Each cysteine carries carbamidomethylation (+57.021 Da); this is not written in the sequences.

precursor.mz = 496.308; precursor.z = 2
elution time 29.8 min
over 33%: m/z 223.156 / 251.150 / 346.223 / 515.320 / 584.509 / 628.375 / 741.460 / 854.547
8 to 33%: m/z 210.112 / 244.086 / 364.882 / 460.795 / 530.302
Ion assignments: 628.375 (y5+), 741.460 (y6+), 854.547 (y7+), 251.150 (b2+), 346.223 (b3-H2O+), 223.156 (a2+)
First choice: HLIPK[Lactyl]GVR
Confidence in the match: 35%
Competing matches: nothing close

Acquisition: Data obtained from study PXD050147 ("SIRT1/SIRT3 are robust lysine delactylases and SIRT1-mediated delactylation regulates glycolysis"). organism=Homo sapiens. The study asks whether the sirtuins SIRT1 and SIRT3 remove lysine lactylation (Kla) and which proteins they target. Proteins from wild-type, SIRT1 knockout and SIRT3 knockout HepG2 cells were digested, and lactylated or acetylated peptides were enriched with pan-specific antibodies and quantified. Recorded for this sample: strain: HepG2; material: cells; health: hepatoblastoma; genotype: SIRT1 knockout; extract: lysine lactylation peptide enrichment (pan anti-Kla). The digest was prepared with trypsin. The spectra come from Q Exactive HF, and fragmentation was by HCD.